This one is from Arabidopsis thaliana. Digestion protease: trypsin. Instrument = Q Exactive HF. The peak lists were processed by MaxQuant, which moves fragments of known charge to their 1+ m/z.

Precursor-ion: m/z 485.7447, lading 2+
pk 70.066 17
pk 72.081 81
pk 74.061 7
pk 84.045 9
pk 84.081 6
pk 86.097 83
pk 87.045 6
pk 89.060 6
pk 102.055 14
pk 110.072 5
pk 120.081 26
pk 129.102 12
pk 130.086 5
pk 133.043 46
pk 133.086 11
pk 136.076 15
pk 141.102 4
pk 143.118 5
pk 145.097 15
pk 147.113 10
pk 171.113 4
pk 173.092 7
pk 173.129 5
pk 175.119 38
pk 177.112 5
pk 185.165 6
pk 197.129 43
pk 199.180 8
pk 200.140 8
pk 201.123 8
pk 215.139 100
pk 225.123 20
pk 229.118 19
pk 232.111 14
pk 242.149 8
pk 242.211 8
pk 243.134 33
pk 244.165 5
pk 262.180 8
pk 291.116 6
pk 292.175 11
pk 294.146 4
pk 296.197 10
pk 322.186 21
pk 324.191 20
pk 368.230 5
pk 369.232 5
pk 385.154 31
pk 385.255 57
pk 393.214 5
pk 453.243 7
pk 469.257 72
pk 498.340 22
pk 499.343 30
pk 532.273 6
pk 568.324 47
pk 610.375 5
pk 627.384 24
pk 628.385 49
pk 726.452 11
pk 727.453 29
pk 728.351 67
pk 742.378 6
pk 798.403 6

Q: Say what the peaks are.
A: 175.119: y1, 322.186: y2, 469.257: y3, 568.324: y4, 728.351: y5, 243.134: b2, 225.123: b2-H2O, 385.154: b3-H2O, 102.055: a1, 215.139: a2, 72.081: imm(V), 84.045: imm(E-H2O), 86.097: imm(L/I), 120.081: imm(F), 133.043: imm(C(cam))

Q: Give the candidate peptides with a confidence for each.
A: ELC[Carbamidomethyl]VFFR
Confidence: 99%
Runners-up: none

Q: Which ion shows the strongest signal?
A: The annotation at m/z 215.139 is a2, which stands for the first 2 residues (EL), charge 1+, minus CO.

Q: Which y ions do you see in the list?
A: y1, y2, y3, y4 and y5.

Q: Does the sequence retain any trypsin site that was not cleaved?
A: No.